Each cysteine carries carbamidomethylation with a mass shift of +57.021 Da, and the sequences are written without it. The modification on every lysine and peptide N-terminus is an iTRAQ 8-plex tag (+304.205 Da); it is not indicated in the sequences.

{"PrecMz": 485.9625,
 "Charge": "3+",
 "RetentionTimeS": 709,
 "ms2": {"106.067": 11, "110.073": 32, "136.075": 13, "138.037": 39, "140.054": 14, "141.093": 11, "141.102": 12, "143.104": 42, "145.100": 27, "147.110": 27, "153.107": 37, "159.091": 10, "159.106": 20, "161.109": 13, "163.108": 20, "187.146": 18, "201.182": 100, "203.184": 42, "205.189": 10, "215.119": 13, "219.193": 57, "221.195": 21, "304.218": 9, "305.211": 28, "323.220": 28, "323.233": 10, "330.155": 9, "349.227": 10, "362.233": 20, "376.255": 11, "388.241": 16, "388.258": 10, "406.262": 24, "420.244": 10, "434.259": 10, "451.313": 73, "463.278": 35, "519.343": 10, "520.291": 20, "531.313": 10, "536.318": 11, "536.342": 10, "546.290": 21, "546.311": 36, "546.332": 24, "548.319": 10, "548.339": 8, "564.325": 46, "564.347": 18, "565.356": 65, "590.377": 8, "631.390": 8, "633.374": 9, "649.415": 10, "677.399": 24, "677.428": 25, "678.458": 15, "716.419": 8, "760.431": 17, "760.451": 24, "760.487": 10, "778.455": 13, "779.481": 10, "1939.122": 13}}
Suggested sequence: TGTLTLNK (secure)
PTMs: only the fixed ones
Error: -17.9 ppm
Matched intensity: 29%
Bond coverage: 7 of 7
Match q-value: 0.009
Observed mass: 1454.866 Da
Identified fragments:
mz,ion
451.313,y1
565.356,y2
564.325,b3
546.311,b3-H2O
463.278,b2
305.211,intact tag
406.262,b1
760.451,b5-H2O
677.399,b4
778.455,b5
779.481,y4
649.415,a4
548.339,y2-NH3

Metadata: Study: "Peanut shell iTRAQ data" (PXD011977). The specimen is from Arachis hypogaea. Proteomic identification and quantitation of peanut shells under different treatment conditions. Samples were iTRAQ-labelled, pooled into two multiplexed sets, and each set was separated into high-pH reversed-phase fractions analysed by LC-MS/MS. Sample details: run type: fraction series; material: shell; extract: high-pH reversed-phase peptide fraction; itraq channels: mixed treatment conditions. Peptides were generated by digestion with trypsin. Spectra were acquired on TripleTOF 5600.